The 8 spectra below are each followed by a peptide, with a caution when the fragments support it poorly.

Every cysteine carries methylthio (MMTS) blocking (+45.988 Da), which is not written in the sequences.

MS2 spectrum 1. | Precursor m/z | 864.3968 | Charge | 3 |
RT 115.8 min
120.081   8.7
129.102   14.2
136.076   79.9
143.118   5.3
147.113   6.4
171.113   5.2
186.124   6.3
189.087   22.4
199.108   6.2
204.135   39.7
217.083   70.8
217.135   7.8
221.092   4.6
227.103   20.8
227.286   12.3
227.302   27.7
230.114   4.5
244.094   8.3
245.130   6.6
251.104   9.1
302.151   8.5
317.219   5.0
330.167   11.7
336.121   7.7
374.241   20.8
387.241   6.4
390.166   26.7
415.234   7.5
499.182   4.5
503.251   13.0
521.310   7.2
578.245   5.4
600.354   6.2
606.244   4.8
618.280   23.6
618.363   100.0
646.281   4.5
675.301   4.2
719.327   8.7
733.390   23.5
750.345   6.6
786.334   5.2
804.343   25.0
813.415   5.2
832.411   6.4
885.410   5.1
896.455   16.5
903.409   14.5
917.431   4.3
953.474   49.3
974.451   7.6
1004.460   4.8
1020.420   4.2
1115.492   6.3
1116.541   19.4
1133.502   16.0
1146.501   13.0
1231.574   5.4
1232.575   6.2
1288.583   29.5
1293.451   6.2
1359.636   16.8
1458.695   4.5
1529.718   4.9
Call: SEIPEYLN(deam)GEVAGDYGYDPFGLGK
How sure: 95%
Also possible: none found
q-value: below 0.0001
Peak annotations: y1+ 147.113 | y2+ 204.135 | y3+ 317.219 | y4+ 374.241 | y5+ 521.310 | y6+ 618.363 | y7+ 733.390 | y8+ 896.455 | y9+ 953.474 | y10+ 1116.541 | y11+ 1231.574 | y12+ 1288.583 | y13+ 1359.636 | y14+ 1458.695 | b2+ 217.083 | b3+ 330.167 | b6+ 719.327 | b7+ 832.411 | b9+ 1004.460 | b10+ 1133.502 | b11+ 1232.575 | y1-H2O+ 129.102 | y2-H2O+ 186.124 | b10-H2O+ 1115.492 | a2+ 189.087 | internal VA-CO 143.118 | internal VA 171.113 | internal PE-CO 199.108 | internal PF-CO 217.135 | internal YG 221.092 | internal PE 227.103 | internal AGD 244.094 | internal PF 245.130 | internal PFG 302.151 | internal GDY 336.121 | internal PEY 390.166 | internal PFGL 415.234 | internal DYGY 499.182 | internal IPEY 503.251 | internal PEYLN(deam) 618.280 | internal PEYLN(deam)G 675.301 | imm(F) 120.081 | imm(Y) 136.076

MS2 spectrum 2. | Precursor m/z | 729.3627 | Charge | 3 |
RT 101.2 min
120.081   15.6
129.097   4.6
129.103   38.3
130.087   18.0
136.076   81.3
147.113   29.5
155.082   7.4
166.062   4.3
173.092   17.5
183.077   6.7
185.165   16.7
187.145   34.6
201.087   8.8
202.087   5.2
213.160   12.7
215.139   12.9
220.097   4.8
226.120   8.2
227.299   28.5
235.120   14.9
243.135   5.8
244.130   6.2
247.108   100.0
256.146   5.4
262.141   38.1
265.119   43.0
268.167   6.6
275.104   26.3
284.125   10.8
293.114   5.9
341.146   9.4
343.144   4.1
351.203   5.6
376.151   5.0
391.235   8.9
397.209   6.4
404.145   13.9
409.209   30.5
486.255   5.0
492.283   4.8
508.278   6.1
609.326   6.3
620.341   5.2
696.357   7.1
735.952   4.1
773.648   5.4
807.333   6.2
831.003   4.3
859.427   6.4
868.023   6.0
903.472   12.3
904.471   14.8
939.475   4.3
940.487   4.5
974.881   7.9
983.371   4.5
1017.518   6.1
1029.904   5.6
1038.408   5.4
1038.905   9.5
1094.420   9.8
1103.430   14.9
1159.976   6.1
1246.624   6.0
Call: LVISGEPENPMNPWGATPFK with an M+2 precursor
How sure: 60%
Also possible: LVISGEPEN(deam)PMNPWGATPFK with an M+1 precursor (prob. 20%); LVISGEPENPMN(deam)PWGATPFK with an M+1 precursor (prob. 5%)
Peak annotations (top candidate): y1+ 147.113 | y3+ 391.235 | y4+ 492.283 | y6+ 620.341 | y8+ 903.472 | y9+ 1017.518 | b2+ 213.160 | b9+ 939.475 | y1-H2O+ 129.103 | y1-NH3+ 130.087 | a2+ 185.165 | imm(F) 120.081 | y8+ iso1 904.471 | b9+ iso1 940.487

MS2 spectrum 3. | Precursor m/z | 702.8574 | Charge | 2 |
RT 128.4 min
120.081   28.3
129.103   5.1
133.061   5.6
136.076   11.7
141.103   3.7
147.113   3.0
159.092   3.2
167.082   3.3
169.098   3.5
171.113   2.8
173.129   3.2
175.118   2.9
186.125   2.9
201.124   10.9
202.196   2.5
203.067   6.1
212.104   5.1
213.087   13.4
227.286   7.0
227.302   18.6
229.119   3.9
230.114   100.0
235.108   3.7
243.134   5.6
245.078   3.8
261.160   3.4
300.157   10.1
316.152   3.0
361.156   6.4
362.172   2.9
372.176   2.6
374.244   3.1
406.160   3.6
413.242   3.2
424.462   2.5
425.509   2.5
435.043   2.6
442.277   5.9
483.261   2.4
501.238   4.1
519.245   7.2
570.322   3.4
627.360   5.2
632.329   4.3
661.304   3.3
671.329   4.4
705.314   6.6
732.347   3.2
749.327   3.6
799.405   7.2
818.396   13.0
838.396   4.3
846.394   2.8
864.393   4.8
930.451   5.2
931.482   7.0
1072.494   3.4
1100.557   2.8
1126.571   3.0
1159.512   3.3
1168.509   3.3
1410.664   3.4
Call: LGEIEEFILMPN
How sure: 99%
Also possible: none found
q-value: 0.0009
Peak annotations: y1+ 133.061 | y2+ 230.114 | y3+ 361.156 | b2+ 171.113 | b3+ 300.157 | b4+ 413.242 | b6+ 671.329 | b7+ 818.396 | b8+ 931.482 | y2-H2O+ 212.104 | y2-NH3+ 213.087 | internal EI 243.134 | internal FI 261.160 | internal EIE 372.176 | internal FIL 374.244 | internal EEF 406.160 | internal IEEF 519.245 | imm(F) 120.081

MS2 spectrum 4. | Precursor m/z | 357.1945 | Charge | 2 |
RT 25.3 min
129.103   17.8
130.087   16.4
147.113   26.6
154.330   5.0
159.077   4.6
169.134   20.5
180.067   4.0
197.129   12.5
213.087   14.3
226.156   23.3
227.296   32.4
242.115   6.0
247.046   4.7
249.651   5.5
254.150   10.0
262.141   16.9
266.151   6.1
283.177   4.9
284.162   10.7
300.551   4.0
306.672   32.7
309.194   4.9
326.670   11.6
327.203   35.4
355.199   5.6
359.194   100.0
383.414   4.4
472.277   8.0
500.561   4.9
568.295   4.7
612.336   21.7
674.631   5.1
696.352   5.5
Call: TGT(-h2o)IPDK
How sure: 90%
Also possible: none found
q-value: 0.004
Protein match: S-adenosylmethionine synthase 3 (METK3, Q9SJL8)
Peak annotations: y1+ 147.113 | y2+ 262.141 | y3+ 359.194 | y4+ 472.277 | y6+ 612.336 | y6++ 306.672 | b2+ 159.077 | b3+ 242.115 | b4+ 355.199 | y1-H2O+ 129.103 | y1-NH3+ 130.087 | a4+ 327.203 | internal T(-h2o)I-CO 169.134 | internal T(-h2o)I 197.129 | internal PD 213.087 | internal GT(-h2o)I 254.150

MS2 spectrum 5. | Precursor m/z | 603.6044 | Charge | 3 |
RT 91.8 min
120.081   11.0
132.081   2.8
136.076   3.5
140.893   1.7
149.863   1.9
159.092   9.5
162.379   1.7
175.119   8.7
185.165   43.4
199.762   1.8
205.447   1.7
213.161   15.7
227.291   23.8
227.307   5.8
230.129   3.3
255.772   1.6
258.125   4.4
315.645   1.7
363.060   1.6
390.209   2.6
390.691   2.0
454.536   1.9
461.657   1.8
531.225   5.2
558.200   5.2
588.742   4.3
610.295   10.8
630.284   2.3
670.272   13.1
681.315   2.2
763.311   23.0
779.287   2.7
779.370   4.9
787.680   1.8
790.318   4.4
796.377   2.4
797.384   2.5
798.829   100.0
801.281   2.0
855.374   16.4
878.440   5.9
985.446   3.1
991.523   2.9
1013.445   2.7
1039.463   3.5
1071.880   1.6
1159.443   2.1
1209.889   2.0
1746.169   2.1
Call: VIAWYDNEWGYSQR with a sodium ion in place of a proton (+21.982 Da); the site is not settled
How sure: 90%
Also possible: none found
Peak annotations: y1+ 175.119 | y3+ 390.209 | y5+ 610.295 | y6+ 796.377 | y8++ 531.225 | y9++ 588.742 | y10++ 670.272 | y11++ 763.311 | y12++ 798.829 | y13++ 855.374 | b2+ 213.161 | b8+ 1013.445 | y9-NH3+ 1159.443 | y12-NH3++ 790.318 | a2+ 185.165 | a8+ 985.446 | internal AW-CO 230.129 | internal AW 258.125 | internal E(na)WGY 558.200 | imm(Y) 136.076 | imm(W) 159.092 | y6+ iso1 797.384

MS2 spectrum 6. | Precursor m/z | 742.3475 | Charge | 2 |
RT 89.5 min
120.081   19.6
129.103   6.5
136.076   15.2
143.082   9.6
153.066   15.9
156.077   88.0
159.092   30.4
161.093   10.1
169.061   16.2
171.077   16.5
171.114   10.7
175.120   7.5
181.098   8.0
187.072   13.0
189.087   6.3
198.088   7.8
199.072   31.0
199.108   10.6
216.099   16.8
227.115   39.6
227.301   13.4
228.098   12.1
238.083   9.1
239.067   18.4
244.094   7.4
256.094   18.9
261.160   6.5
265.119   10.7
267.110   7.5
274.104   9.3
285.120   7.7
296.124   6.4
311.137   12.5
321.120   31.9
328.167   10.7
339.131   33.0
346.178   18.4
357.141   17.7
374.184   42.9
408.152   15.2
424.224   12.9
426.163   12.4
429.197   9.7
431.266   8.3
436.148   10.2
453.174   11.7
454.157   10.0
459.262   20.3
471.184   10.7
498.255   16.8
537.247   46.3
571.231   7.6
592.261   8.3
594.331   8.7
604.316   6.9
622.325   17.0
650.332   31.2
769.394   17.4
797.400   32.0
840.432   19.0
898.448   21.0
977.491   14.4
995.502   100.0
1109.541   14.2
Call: EGSTNPTFLYFAH
How sure: 99%
Also possible: none found
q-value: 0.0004
Peak annotations: y1+ 156.077 | y2+ 227.115 | y3+ 374.184 | y4+ 537.247 | y5+ 650.332 | y6+ 797.400 | y7+ 898.448 | y8+ 995.502 | y8++ 498.255 | y9+ 1109.541 | b2+ 187.072 | b3+ 274.104 | y8-H2O+ 977.491 | b2-H2O+ 169.061 | b3-H2O+ 256.094 | b4-H2O+ 357.141 | b5-H2O+ 471.184 | internal ST-CO 161.093 | internal ST-H2O 171.077 | internal PT-CO 171.114 | internal PT-H2O 181.098 | internal ST 189.087 | internal TN-H2O 198.088 | internal PT 199.108 | internal TN 216.099 | internal FL 261.160 | internal PTF-H2O 328.167 | internal PTF 346.178 | internal FLY 424.224 | internal PTFL 459.262 | internal PTFLY 622.325 | internal PTFLYF 769.394 | imm(F) 120.081 | imm(Y) 136.076

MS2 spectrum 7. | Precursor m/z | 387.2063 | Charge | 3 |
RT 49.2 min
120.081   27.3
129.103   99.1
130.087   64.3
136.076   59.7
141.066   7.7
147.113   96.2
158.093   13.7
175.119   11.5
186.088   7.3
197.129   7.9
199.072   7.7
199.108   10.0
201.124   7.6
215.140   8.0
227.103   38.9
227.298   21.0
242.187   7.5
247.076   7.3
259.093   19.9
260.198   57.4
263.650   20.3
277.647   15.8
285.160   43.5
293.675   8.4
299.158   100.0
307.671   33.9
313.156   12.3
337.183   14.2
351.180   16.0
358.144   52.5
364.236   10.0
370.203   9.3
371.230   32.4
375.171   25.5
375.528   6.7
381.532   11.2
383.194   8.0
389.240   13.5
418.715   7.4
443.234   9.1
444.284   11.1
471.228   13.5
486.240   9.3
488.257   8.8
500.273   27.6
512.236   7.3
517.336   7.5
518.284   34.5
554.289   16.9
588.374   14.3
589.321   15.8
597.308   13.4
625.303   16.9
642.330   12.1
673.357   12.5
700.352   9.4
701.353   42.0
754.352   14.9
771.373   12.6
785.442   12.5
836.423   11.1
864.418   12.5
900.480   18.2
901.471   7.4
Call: KMDLT(-h2o)AEELK
How sure: 90%
Also possible: none found
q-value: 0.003
Peak annotations: y1+ 147.113 | y2+ 260.198 | y3+ 389.240 | y4+ 518.284 | y5+ 589.321 | y7+ 785.442 | b3+ 375.171 | b4+ 488.257 | b6+ 642.330 | b7+ 771.373 | y1-H2O+ 129.103 | y1-NH3+ 130.087 | y2-H2O+ 242.187 | y3-H2O+ 371.230 | y4-H2O+ 500.273 | b3-NH3+ 358.144 | b4-NH3+ 471.228 | b6-NH3+ 625.303 | b6-NH3++ 313.156 | b7-NH3+ 754.352 | p-NH3+++ 381.532 | internal DLT(-h2o)A 383.194

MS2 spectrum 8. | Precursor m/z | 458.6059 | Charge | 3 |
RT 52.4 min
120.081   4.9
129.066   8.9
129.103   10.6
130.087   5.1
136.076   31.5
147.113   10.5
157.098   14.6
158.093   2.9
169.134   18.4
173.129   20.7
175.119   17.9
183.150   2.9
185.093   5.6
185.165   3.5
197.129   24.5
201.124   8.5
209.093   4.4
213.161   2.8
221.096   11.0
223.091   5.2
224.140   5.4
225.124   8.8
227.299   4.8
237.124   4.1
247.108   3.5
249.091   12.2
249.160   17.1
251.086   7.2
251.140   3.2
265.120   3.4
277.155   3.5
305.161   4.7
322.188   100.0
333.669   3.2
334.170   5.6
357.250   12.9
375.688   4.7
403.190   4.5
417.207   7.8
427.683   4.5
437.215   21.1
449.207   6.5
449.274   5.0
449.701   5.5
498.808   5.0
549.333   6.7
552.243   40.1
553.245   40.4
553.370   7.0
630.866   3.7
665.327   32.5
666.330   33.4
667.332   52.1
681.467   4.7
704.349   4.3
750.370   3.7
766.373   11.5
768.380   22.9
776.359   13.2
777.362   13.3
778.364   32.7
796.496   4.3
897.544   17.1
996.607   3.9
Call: LYTVTDKPVPIK
How sure: 99%
Also possible: none found
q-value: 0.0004
Peak annotations: y1+ 147.113 | y3+ 357.250 | y5+ 553.370 | y6+ 681.467 | y7+ 796.496 | y8+ 897.544 | y8++ 449.274 | y9+ 996.607 | y9++ 498.808 | y10++ 549.333 | y11++ 630.866 | b2+ 277.155 | y1-H2O+ 129.103 | y1-NH3+ 130.087 | a2+ 249.160 | imm(Y) 136.076

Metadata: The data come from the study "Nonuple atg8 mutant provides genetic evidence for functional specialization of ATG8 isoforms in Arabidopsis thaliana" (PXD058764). Species sampled: Arabidopsis thaliana. Sample conditions: strain: Col-0; material: seedlings, 7-day-old; extract: streptavidin pull-down of biotinylated proteins, on-bead trypsin digest. The enzyme used for digestion was trypsin. These are HCD spectra acquired on Orbitrap Exploris 480.